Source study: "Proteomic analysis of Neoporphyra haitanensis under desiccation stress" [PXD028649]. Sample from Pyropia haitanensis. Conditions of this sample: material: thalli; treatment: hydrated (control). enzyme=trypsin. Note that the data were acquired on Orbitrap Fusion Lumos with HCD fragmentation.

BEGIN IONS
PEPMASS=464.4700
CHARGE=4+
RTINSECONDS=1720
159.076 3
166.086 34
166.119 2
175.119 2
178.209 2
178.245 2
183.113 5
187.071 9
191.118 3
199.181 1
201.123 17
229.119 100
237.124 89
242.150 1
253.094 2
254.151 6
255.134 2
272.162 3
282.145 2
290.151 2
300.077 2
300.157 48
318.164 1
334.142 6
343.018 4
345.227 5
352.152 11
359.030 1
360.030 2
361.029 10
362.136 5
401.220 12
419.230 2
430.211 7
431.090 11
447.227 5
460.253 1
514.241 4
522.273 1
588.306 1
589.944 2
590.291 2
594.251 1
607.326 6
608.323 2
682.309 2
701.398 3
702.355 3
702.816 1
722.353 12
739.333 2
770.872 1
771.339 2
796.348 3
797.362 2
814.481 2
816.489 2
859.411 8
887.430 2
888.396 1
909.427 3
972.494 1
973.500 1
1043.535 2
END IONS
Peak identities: 175.119 = y1 +R | 345.227 = y3 +VA | 460.253 = y4 +D | 607.326 = y5 +F | 722.353 = y6 +D | 859.411 = y7 +H | 430.211 = y7^2 | 972.494 = y8 +I | 1043.535 = y9 +A | 522.273 = y9^2 | 514.241 = y13^3 | 589.944 = y16^3 +GGL | 590.291 = y5-NH3 | 796.348 = b15-H2O^2 | 973.500 = y8 13C
Shortlist: {"SGGLHNDMAIHDFDVAR": 0.90}
PTMs: none
Molecular formula: C78H119N25O26S
Precursor error: +1.6 ppm
Bonds covered: 10 of 16
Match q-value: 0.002
Source protein: Uncharacterized protein (I4F81_006538, A0ACC3C123)
Protein positions: 191-207
Neutral mass: 1853.851 Da
Residues the ladder does not order: G2-L4, H5-M8, V15-A16